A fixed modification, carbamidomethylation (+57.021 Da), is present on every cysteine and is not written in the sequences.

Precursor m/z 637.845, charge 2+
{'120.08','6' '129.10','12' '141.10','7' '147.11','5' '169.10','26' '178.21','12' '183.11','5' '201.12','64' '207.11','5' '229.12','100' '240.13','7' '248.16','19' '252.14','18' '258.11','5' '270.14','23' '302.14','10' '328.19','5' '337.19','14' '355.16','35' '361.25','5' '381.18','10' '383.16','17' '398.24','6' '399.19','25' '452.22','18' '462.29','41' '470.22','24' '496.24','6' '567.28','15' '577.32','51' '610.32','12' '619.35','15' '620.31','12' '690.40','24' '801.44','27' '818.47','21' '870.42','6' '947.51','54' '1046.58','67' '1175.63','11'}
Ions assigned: y1 +K (147.11), y2 +T (248.16), y3 +I (361.25), y4 +T (462.29), y5 +N(deam) (577.32), y6 +L (690.40), y7 +Q (818.47), y8 +E (947.51), y9 +V (1046.58), y10 +E (1175.63), b2 +VE (229.12), b3 +V (328.19), y1-H2O (129.10), y7-NH3 (801.44), b5-H2O (567.28), a2 (201.12), int EQ (258.11)
Peptide matches:
* VEVEQLN(deam)TITK | 99%
Chemical formula: C55H95N13O21 | Calculated monoisotopic mass: 1273.6765 Da | Bonds covered: 10 of 10 | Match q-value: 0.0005 | Stretches of unproven order: none

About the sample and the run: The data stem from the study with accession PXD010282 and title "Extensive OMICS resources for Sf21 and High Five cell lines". Species listed for the study: Spodoptera frugiperda and Trichoplusia ni. Sample details: strain: High Five; material: cells; extract: tryptic peptides, high pH reversed-phase prefractionated; method: MaxQuant Andromeda peak list, HCD FTMS. The protease here was trypsin. Peaks come from MaxQuant's processed lists, in which most multiply charged fragments are given as 1+.